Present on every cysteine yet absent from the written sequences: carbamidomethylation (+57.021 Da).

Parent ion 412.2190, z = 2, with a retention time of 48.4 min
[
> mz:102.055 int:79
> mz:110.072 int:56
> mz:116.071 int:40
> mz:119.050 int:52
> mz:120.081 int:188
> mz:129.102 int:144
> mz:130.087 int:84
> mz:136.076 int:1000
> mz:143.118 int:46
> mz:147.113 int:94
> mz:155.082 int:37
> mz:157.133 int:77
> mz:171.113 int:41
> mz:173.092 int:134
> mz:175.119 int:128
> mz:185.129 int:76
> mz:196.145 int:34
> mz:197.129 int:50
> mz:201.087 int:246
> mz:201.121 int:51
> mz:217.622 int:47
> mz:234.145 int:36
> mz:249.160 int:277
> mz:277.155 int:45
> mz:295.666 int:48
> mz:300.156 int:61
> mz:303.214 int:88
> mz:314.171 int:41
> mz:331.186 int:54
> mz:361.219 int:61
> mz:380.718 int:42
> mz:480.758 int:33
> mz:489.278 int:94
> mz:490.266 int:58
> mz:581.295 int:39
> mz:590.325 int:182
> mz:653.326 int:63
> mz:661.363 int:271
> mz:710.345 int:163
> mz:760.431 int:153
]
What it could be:
  LGYEVSR (almost certain)
Theoretical neutral mass: 822.4236 Da
Error: -0.1 ppm
Explained intensity: 36%
Bonds covered: 5 of 6
Protein match: RAB11-binding protein RELCH (RELCH, Q9P260)
Measured neutral mass: 822.423 Da
Peak assignments:
imm(Y): 136.08
y6: 710.35
y1: 175.12
imm(E): 102.06
y5: 653.33
y3: 361.22
y4: 490.27
a2: 143.12
b2: 171.11
Another precursor seems to contribute: YLAEVATGEKR, 3+, precursor 412.89. Ions: b2 277.16, y2 303.21, y4 489.28, y5 590.33, y6 661.36, y7 760.43

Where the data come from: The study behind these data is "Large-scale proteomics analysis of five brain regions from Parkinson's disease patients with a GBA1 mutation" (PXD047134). The sample derives from Homo sapiens. Sample conditions: material: brain tissue; clinical group: idiopathic Parkinson's disease. Digestion of the proteins employed trypsin. Precursors were fragmented using HCD; instrument: Q Exactive HF.